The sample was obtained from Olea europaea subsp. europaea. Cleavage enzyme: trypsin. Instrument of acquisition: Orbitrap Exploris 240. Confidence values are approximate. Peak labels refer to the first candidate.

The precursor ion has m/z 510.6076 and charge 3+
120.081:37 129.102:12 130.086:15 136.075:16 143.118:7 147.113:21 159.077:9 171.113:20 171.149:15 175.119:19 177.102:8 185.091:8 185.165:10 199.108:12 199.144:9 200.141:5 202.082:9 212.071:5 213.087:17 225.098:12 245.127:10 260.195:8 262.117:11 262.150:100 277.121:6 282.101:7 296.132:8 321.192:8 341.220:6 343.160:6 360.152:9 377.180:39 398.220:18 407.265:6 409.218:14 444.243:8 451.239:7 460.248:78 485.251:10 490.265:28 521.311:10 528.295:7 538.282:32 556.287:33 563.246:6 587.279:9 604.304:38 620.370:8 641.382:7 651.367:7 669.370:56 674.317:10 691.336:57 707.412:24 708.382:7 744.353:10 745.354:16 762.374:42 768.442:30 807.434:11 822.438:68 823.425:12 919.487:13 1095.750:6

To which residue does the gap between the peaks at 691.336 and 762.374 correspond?
For a gap of 71.038, the match is alanine (A), with residue mass 71.037.

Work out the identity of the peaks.
* 120.081 = imm. F
* 143.118 = int. VA-CO
* 159.077 = int. SA
* 171.113 = int. VA
* 175.119 = y1
* 202.082 = int. SN
* 225.098 = int. HS
* 245.127 = y2-NH3
* 262.150 = y2
* 343.160 = int. NLD
* 360.152 = y3-NH3
* 377.180 = y3
* 398.220 = b3
* 409.218 = int. IHSA
* 485.251 = b4
* 490.265 = y4
* 528.295 = a5
* 538.282 = b5-H2O
* 556.287 = b5
* 587.279 = y5-NH3
* 604.304 = y5
* 651.367 = b6-H2O
* 669.370 = b6
* 674.317 = y6-NH3
* 691.336 = y6
* 745.354 = y7-NH3
* 762.374 = y7
* 768.442 = b7

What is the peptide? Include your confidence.
1. FIHSALVASNLDSR (99%)

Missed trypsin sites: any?
The peptide contains none.

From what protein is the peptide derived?
glucan endo-1,3-beta-D-glucosidase (OLEA9_A012494, A0A8S0VAB7), residues 134 to 147.

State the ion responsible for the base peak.
At m/z 262.150: y2, corresponding to the last 2 residues (SR), charge 1+.